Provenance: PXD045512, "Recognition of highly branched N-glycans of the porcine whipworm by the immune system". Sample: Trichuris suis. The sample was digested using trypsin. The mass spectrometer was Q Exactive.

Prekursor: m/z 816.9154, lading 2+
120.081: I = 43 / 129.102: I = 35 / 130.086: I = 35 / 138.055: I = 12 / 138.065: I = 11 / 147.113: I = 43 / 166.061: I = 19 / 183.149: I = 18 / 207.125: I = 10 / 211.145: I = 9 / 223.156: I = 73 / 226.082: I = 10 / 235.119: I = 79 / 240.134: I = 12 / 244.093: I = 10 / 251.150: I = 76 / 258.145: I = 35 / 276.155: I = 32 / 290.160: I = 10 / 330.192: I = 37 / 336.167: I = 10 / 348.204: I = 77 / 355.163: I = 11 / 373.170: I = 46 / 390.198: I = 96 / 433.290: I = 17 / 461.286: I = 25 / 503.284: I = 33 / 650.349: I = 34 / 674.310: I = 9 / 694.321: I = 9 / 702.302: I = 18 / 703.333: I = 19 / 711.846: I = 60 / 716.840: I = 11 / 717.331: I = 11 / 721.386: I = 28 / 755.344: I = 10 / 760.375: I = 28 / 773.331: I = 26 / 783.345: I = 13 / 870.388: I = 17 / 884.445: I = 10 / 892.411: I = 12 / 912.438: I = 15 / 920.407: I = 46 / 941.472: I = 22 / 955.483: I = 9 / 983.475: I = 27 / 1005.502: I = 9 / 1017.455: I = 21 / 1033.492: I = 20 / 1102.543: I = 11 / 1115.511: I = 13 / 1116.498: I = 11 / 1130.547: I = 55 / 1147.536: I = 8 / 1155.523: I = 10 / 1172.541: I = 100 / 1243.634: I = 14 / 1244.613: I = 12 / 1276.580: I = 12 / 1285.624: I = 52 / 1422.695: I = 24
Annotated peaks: y1 147.113, y2 276.155, y3 390.198, y4 503.284, y5 650.349, y6 721.386, y7 884.445, y8 941.472, y9 1115.511, y10 1172.541, y11 1285.624, y12 1422.695, y12^2 711.846, y13^2 760.375, b2 211.145, b3 348.204, b4 461.286, b8 912.438, b9 983.475, b10 1130.547, b11 1243.634, y1-18 129.102, y1-17 130.086, y2-18 258.145, y3-17 373.170, y10-17 1155.523, y12-17^2 703.333, b3-18 330.192, a2 183.149, a4 433.290, a9 955.483, a10 1102.543, internal PH-28 207.125, internal HL-28 223.156, internal NE-18 226.082, internal PH 235.119, internal NE 244.093, internal HL 251.150, F immonium 120.081
Candidate peptides: {"LPHLGC[Propionamide]GYAFINEK": "90%"}
PTMs: propionamide on C6
Precursor mass error: +2.0 ppm
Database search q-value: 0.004